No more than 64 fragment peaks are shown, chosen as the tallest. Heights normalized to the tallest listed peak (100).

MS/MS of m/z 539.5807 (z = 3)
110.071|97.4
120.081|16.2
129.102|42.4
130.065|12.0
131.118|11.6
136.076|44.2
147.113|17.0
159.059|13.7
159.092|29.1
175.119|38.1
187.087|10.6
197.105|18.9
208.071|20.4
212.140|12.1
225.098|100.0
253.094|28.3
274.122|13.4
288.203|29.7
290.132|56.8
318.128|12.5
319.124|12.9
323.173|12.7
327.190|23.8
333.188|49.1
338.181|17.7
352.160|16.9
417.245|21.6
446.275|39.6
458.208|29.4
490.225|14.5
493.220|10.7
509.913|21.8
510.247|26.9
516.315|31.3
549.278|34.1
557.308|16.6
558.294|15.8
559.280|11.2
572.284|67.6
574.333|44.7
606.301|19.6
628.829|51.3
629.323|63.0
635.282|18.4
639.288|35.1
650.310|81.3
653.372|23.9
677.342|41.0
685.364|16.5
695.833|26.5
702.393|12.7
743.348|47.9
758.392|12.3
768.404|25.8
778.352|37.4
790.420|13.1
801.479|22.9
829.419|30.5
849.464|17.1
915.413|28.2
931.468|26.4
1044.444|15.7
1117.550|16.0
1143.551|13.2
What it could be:
* MWGVVEHGDIGC[Carbamidomethyl]TR, probability 99%
Modified residues: carbamidomethylation on C12
Elemental formula: C68H105N21O21S2
Measured neutral mass: 1615.720 Da
Residues the ladder does not order: G3-V5, G8-D9, G11-T13
Peak assignments:
110.071|97.4 immonium H
120.081|16.2 unassigned
129.102|42.4 unassigned
130.065|12.0 unassigned
131.118|11.6 unassigned
136.076|44.2 unassigned
147.113|17.0 unassigned
159.059|13.7 unassigned
159.092|29.1 immonium W
175.119|38.1 y1
187.087|10.6 unassigned
197.105|18.9 unassigned
208.071|20.4 unassigned
212.140|12.1 unassigned
225.098|100.0 unassigned
253.094|28.3 unassigned
274.122|13.4 unassigned
288.203|29.7 unassigned
290.132|56.8 a2
318.128|12.5 b2
319.124|12.9 unassigned
323.173|12.7 unassigned
327.190|23.8 unassigned
333.188|49.1 unassigned
338.181|17.7 unassigned
352.160|16.9 y6-H2O^2+
417.245|21.6 unassigned
446.275|39.6 unassigned
458.208|29.4 y8^2+
490.225|14.5 unassigned
493.220|10.7 y4
509.913|21.8 unassigned
510.247|26.9 unassigned
516.315|31.3 unassigned
549.278|34.1 unassigned
557.308|16.6 unassigned
558.294|15.8 unassigned
559.280|11.2 unassigned
572.284|67.6 unassigned
574.333|44.7 unassigned
606.301|19.6 y5
628.829|51.3 unassigned
629.323|63.0 unassigned
635.282|18.4 unassigned
639.288|35.1 unassigned
650.310|81.3 y12^2+
653.372|23.9 unassigned
677.342|41.0 unassigned
685.364|16.5 unassigned
695.833|26.5 unassigned
702.393|12.7 unassigned
743.348|47.9 y13^2+
758.392|12.3 unassigned
768.404|25.8 unassigned
778.352|37.4 y7
790.420|13.1 unassigned
801.479|22.9 unassigned
829.419|30.5 unassigned
849.464|17.1 unassigned
915.413|28.2 y8
931.468|26.4 unassigned
1044.444|15.7 y9
1117.550|16.0 unassigned
1143.551|13.2 unassigned
Probably mixed in: SHLC[Carbamidomethyl]WYDHVEIR, 3+, precursor 538.92. Ions: b2 225.098, y2 288.203, b3 338.181, y3 417.245, y4 516.315, y5 653.372, y6 768.404, y7 931.468, y8 1117.550

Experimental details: Organism(s): Scophthalmus maximus. Experimental condition: material: liver lipid droplets; time: 48 hours post-injection; treatment: PBS injection (control). Cleavage enzyme: trypsin. Instrument = Q Exactive HF; fragmentation = HCD.